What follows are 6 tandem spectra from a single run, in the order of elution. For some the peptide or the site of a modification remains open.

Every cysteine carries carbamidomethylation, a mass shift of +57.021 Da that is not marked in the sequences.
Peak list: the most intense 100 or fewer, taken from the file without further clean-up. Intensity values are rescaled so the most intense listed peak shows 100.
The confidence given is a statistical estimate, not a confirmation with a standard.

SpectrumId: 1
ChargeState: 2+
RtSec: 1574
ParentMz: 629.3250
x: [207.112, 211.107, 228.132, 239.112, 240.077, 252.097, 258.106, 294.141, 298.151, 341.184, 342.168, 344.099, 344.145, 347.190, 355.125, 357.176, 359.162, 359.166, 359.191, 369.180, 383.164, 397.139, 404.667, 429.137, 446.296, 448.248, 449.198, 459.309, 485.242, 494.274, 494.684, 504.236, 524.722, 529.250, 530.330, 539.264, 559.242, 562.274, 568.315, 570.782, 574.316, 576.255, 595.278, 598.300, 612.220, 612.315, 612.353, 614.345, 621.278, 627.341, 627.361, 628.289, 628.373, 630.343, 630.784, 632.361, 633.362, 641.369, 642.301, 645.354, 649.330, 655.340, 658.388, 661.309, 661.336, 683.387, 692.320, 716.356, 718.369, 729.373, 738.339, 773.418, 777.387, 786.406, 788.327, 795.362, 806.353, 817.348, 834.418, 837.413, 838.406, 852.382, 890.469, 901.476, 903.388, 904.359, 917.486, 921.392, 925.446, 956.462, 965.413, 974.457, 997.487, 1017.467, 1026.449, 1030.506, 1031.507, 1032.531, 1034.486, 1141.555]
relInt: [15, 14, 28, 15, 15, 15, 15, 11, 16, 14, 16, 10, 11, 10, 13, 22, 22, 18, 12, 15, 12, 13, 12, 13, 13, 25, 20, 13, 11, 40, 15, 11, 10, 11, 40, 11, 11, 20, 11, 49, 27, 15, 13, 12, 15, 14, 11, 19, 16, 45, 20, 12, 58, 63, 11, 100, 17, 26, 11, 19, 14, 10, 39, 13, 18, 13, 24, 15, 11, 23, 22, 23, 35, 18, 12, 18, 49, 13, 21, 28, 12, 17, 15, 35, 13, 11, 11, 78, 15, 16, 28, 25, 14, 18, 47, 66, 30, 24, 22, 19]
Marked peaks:
m/z 211.107: b2-NH3
m/z 228.132: b2
m/z 357.176: b3
m/z 485.242: b4
m/z 530.330: y4
m/z 570.782: y9-H2O++
m/z 641.369: y5-NH3
m/z 658.388: y5
m/z 773.418: y6
m/z 901.476: y7
m/z 1030.506: y8
m/z 1031.507: y8 13C
m/z 1141.555: y9-NH3
Top hit: VQEQDQEILR (0.99)
Modifications: none | Elemental formula: C52H88N16O20 | Mass error: -0.5 ppm | Stretches of unproven order: V1-Q2, E7-R10

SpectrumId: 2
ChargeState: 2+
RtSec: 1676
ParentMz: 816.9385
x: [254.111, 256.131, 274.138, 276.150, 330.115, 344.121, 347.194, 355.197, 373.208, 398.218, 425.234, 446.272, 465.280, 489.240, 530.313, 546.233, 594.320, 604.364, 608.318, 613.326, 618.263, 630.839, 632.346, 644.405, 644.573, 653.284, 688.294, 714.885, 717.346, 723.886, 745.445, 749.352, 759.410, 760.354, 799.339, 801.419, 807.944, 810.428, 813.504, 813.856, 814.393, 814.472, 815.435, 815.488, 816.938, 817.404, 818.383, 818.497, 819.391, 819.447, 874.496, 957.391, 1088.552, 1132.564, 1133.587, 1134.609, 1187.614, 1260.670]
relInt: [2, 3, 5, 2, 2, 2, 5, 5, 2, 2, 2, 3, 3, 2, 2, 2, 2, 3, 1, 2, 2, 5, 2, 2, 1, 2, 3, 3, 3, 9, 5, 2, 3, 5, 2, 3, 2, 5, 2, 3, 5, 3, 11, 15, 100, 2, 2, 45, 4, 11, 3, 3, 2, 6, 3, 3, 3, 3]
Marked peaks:
m/z 256.131: b3-H2O
m/z 274.138: b3
m/z 347.194: y3
m/z 355.197: b4-H2O
m/z 373.208: b4
m/z 594.320: b11++
m/z 613.326: b6-NH3
m/z 630.839: y11++
m/z 644.405: y6
m/z 714.885: y13-H2O++
m/z 723.886: y13++
m/z 745.445: y7
m/z 807.944: prec-H2O++
m/z 816.938: prec++
m/z 874.496: y8
m/z 1088.552: b10
m/z 1132.564: y10
m/z 1187.614: b11
m/z 1260.670: y11
Top hit: SVSVKEEETVVVAEK (0.99)
Modifications: none | Elemental formula: C70H121N17O27 | Mass error: +0.4 ppm | Stretches of unproven order: S1-V2, A13-K15

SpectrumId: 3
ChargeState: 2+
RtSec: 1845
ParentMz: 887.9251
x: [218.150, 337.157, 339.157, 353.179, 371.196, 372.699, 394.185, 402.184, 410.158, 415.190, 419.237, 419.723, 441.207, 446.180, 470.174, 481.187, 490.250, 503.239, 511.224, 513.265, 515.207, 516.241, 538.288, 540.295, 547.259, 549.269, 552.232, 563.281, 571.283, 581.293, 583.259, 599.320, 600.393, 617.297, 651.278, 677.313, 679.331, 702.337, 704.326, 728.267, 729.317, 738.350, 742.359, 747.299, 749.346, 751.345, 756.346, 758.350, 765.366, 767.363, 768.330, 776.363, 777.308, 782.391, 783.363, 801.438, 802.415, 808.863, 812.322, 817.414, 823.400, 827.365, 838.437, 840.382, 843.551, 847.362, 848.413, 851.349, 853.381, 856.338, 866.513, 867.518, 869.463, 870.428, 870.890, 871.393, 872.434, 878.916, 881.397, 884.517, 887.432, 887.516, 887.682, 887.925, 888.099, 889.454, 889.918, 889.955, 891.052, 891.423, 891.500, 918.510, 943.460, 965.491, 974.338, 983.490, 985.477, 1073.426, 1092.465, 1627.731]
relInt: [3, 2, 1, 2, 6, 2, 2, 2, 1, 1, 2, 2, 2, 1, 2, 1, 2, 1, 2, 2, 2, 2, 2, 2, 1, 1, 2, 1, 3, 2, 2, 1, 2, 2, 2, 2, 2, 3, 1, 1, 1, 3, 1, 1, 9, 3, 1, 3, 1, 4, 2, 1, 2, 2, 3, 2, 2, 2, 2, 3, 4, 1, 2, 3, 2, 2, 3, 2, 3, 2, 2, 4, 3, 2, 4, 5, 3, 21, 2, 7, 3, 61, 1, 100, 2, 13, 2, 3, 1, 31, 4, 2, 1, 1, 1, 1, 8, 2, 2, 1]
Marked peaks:
m/z 218.150: y2
m/z 353.179: b3-H2O
m/z 371.196: b3
m/z 394.185: int(QQH)
m/z 516.241: b4-H2O
m/z 549.269: y5
m/z 749.346: y7
m/z 758.350: y13-NH3++
m/z 823.400: y14++
m/z 848.413: y8
m/z 878.916: prec-H2O++
m/z 887.925: prec++
m/z 985.477: y9
Top hit: ELQYQQHVAEMEAAK (0.99)
Modifications: none | Elemental formula: C76H119N21O26S | Mass error: +0.0 ppm | Stretches of unproven order: L2-Q3, Y4-Q6, A9-E10, M11-A13, A14-K15

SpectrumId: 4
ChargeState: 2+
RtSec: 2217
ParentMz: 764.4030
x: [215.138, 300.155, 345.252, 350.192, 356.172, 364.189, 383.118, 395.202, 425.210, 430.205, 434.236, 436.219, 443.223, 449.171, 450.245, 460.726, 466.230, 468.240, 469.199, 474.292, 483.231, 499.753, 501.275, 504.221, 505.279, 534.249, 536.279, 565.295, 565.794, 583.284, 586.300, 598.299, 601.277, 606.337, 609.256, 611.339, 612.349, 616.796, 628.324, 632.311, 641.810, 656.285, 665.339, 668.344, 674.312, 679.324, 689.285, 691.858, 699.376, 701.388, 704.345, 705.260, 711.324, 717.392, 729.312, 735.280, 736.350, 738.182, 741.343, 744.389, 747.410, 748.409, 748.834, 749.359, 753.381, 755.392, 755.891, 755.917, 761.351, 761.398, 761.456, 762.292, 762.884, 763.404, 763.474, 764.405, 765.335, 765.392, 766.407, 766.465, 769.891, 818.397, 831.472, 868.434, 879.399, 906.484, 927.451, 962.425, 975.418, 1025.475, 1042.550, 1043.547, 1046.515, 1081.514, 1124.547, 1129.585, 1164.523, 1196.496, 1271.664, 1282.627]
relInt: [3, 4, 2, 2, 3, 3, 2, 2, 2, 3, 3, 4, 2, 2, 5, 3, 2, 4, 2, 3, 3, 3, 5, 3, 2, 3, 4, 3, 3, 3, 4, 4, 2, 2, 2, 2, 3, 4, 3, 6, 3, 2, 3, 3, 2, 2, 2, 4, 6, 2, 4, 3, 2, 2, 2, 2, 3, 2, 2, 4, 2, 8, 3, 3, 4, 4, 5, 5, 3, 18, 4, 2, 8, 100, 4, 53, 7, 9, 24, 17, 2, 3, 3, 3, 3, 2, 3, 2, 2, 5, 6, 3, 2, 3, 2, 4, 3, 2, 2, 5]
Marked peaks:
m/z 215.138: a2
m/z 300.155: b3
m/z 345.252: y3
m/z 468.240: b5-H2O
m/z 474.292: y4
m/z 565.295: y9++
m/z 565.794: y9++ 13C
m/z 583.284: b10-H2O++
m/z 641.810: b11++
m/z 748.409: y6
m/z 755.392: prec-H2O++
m/z 755.891: prec-NH3++
m/z 764.405: prec++
m/z 1042.550: y8
m/z 1043.547: y8 13C
m/z 1129.585: y9
m/z 1282.627: b11
Top hit: ELGVSFFHHEVVK (0.99)
Modifications: none | Elemental formula: C72H106N18O19 | Mass error: +2.1 ppm | Stretches of unproven order: E1-G3, V12-K13

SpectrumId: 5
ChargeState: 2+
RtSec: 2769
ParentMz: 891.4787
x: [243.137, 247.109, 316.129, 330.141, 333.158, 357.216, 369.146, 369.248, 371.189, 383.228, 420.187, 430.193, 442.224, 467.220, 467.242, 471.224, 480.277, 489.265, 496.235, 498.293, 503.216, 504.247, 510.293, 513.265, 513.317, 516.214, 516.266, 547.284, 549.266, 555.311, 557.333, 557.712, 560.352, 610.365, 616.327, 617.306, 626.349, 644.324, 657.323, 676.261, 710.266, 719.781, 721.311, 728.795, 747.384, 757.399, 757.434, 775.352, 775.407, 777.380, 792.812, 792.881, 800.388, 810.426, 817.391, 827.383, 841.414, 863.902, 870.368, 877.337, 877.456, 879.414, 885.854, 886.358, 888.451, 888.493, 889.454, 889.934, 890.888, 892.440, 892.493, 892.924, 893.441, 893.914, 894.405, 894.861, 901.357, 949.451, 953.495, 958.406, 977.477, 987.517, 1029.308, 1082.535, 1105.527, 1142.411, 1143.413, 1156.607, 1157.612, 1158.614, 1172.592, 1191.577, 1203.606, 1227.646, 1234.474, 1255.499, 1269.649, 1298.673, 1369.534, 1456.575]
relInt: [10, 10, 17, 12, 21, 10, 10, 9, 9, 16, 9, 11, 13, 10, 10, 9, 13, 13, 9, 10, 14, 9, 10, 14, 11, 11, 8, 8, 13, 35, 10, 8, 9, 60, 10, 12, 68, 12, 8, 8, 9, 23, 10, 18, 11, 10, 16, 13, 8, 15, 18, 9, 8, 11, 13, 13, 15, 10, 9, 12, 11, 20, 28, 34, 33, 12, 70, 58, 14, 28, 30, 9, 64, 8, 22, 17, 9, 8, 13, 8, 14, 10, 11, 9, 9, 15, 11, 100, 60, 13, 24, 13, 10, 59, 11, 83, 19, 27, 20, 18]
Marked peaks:
m/z 371.189: int(LEQ)
m/z 513.317: y4
m/z 555.311: b5
m/z 610.365: y5
m/z 626.349: b6
m/z 757.434: y6
m/z 1156.607: y10
m/z 1157.612: y10 13C
m/z 1158.614: y10 13C2
m/z 1172.592: b11
m/z 1227.646: y11
m/z 1269.649: b12
m/z 1298.673: y12
Top hit: LLEQAAPSSQFPPLQR (0.70); LLEQAAPSSQFPPIQR (0.30)
I/L variants: identical fragment masses.

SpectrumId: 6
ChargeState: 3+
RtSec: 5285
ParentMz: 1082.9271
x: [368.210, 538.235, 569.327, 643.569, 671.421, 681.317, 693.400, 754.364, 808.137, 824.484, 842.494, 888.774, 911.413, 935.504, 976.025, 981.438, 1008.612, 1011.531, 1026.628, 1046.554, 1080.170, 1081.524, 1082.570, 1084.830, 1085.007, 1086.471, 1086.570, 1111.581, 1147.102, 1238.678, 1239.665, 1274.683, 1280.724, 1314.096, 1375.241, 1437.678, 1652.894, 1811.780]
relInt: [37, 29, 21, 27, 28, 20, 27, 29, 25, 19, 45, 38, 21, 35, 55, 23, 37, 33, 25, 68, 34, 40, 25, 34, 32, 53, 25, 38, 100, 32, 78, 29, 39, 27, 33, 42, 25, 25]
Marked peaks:
m/z 569.327: b6-H2O
m/z 671.421: y5
m/z 824.484: b9-H2O
m/z 842.494: b9
m/z 1008.612: b11-H2O
m/z 1046.554: y19++
Top hit: TITALSLAALAEAAAPYGIESFDSVLKPLWK (0.60)

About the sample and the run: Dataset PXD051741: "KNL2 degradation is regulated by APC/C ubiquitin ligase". Material from Arabidopsis thaliana was analysed. Sample conditions: extract: IgG bead affinity purification, in-gel tryptic digest. The proteins were cleaved with trypsin. Run on maXis.